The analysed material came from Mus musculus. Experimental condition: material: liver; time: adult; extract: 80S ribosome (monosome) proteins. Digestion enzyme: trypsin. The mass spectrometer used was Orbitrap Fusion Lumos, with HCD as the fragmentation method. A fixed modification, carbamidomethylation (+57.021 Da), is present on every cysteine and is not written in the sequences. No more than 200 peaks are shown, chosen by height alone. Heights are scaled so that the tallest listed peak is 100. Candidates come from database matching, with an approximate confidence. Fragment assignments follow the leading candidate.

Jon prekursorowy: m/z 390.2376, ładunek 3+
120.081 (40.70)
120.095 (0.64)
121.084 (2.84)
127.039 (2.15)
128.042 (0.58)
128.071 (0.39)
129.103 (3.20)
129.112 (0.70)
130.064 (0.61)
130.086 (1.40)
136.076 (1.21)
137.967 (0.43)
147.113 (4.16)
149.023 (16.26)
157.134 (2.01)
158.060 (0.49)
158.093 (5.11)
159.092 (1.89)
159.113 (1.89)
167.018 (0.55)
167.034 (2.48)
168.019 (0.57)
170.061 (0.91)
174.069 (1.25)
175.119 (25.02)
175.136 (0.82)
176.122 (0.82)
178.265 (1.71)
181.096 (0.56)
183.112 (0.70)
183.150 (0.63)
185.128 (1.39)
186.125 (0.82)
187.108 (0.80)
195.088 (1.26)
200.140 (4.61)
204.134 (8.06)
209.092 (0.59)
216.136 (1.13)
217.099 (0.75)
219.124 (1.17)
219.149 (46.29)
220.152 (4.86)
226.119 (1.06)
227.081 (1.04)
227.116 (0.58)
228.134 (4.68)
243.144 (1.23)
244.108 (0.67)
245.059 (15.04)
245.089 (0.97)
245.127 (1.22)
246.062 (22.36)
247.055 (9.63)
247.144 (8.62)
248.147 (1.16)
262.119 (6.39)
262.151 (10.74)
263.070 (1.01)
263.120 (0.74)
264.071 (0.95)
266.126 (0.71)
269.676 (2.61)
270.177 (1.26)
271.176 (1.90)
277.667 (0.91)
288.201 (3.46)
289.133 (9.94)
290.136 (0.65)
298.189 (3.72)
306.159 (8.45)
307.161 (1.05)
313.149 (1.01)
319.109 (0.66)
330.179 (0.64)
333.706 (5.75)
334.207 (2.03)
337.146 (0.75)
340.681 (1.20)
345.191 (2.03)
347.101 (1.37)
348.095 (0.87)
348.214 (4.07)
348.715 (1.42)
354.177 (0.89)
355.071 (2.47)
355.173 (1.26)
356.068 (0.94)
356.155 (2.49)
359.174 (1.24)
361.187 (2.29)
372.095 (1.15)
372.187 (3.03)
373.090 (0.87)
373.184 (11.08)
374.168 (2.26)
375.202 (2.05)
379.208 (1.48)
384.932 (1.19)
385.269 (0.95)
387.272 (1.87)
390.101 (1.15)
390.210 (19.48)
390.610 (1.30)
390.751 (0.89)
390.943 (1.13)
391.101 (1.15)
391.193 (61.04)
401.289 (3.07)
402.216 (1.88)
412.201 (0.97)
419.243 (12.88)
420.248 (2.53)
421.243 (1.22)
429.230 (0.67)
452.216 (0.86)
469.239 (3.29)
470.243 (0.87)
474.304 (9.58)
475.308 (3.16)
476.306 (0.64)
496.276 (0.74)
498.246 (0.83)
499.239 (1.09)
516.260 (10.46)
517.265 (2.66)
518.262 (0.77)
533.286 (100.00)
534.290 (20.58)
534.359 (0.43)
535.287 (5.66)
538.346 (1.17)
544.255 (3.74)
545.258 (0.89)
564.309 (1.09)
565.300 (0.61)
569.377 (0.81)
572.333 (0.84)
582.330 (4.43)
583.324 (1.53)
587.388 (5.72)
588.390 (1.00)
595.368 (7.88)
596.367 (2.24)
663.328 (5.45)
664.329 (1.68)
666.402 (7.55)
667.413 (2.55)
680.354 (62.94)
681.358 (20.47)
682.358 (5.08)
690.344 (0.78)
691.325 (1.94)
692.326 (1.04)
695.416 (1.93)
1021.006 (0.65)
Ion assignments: [(175.12, "y1"), (474.30, "y4"), (587.39, "y5"), (158.09, "y1-NH3"), (582.33, "b5"), (348.21, "b6^2"), (288.20, "y2"), (469.24, "b4"), (475.31, "y4 M+1"), (372.19, "b3"), (667.41, "a6"), (695.42, "b6"), (271.18, "y2-NH3"), (387.27, "y3"), (348.72, "b6^2 M+1"), (243.14, "b2"), (564.31, "b5-H2O"), (226.12, "b2-NH3"), (588.39, "y5 M+1"), (354.18, "b3-H2O"), (470.24, "b4 M+1"), (452.22, "b4-NH3"), (176.12, "y1 M+1"), (569.38, "y5-H2O"), (129.11, "imm(R)"), (565.30, "b5-NH3")]
Matches:
1) NKEPILSVLR 90%
Intensity explained: 11%
Cleavages seen: 8 of 9
Protein match: Methyltransferase-like 26 (Mettl26, Q9DCS2)
Position in protein: 10-19
Protein's organism: Mus musculus
Stretches of unproven order: N1-K2